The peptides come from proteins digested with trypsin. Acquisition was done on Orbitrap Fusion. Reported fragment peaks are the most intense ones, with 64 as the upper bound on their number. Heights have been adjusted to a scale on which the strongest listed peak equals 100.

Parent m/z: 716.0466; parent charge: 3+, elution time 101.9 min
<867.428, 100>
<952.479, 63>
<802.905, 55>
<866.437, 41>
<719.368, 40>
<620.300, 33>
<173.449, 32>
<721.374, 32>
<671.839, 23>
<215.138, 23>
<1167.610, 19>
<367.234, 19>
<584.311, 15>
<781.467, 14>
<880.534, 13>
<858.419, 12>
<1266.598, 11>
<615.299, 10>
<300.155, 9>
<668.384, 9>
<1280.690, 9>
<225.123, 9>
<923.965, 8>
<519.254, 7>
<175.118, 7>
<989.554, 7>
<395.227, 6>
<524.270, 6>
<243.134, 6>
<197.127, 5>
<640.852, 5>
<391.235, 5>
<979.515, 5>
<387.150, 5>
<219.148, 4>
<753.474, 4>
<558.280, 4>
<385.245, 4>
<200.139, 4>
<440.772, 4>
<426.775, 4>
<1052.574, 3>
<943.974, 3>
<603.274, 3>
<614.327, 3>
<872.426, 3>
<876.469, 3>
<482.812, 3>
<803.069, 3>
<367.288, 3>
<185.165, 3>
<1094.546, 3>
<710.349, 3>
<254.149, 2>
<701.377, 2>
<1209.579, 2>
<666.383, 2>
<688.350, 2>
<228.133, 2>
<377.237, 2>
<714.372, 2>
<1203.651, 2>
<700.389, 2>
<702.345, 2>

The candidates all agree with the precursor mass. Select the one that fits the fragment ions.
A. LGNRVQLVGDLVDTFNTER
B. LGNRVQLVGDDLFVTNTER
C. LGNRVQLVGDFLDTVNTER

The answer is LGNRVQLVGDDLFVTNTER, option B.

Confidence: confident
Annotated peaks: {"175.118": "y1", "387.150": "internal VGDD", "391.235": "b7++", "440.772": "b8++", "519.254": "y4", "584.311": "b11++", "603.274": "y5-NH3", "620.300": "y5", "640.852": "b12++", "668.384": "b6", "702.345": "y6-NH3", "719.368": "y6", "753.474": "a7", "781.467": "b7", "866.437": "y7", "880.534": "b8", "979.515": "y8", "1052.574": "b10", "1094.546": "y9", "1167.610": "b11", "1209.579": "y10", "1266.598": "y11", "1280.690": "b12"}